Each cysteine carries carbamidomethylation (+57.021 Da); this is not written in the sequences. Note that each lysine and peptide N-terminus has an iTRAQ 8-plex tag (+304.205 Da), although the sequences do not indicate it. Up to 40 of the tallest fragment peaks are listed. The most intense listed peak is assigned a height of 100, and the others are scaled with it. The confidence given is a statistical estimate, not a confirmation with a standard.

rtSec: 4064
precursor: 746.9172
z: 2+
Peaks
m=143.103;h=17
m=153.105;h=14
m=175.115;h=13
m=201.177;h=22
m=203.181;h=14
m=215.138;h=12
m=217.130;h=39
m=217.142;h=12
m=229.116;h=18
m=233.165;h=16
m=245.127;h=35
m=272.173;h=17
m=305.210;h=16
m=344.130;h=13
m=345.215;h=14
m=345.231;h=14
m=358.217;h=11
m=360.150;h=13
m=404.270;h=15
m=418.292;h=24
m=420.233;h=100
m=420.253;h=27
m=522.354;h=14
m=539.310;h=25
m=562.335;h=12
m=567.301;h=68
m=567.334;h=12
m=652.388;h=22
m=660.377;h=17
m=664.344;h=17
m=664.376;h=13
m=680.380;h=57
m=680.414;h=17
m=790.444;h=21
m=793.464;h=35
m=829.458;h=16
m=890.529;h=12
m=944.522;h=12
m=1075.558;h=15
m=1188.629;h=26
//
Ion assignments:
| m/z | ion |
|---|---|
| 345.231 | y3 +GLR |
| 944.522 | y8 |
| 1075.558 | y9 +M |
| 418.292 | b1 +L |
| 664.376 | b3 +MD |
| 890.529 | b5 +LL |
Peptide: LMDLLEEGLR
Confidence: fairly high
Formula: C58[13C]7H113N16[15N]O20S; Calculated mass: 1491.8274 Da; Share of listed intensity explained: 10%; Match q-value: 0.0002; Protein's organism: Rattus norvegicus

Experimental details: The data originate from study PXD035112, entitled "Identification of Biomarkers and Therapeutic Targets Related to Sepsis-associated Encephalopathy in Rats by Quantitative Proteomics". Species of origin: Rattus norvegicus. Experimental condition: strain: Sprague-Dawley; material: whole brain tissue; time: 24 h after surgery; mixed groups: cecal ligation and puncture sepsis and sham surgery. Proteins were subjected to digestion with trypsin. Acquisition was done on TripleTOF 5600.